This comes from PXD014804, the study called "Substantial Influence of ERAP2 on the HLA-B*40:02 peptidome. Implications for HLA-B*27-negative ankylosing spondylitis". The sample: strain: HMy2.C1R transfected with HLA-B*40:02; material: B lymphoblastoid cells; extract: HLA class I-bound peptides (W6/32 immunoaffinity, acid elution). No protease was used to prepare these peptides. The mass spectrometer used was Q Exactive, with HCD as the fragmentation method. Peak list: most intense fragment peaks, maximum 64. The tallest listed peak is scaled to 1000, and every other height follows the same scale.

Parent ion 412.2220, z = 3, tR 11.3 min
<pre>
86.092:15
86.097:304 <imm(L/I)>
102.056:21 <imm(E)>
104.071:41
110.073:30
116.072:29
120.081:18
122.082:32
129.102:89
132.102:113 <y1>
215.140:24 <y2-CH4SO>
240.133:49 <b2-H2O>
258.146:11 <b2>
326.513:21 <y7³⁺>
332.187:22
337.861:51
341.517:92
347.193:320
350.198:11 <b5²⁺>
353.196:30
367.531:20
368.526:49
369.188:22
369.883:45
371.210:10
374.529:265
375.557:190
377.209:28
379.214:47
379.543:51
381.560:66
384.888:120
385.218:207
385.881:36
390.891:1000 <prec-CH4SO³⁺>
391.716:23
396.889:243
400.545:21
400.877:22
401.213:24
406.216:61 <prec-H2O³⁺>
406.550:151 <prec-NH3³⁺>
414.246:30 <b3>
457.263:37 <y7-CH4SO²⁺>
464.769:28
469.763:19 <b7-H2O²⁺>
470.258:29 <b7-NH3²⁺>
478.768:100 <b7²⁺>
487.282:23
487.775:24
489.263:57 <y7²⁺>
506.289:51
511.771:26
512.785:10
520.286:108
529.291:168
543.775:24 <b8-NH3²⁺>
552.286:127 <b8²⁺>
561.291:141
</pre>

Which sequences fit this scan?
KERREKEM[+15.9949]L (prob. 90%)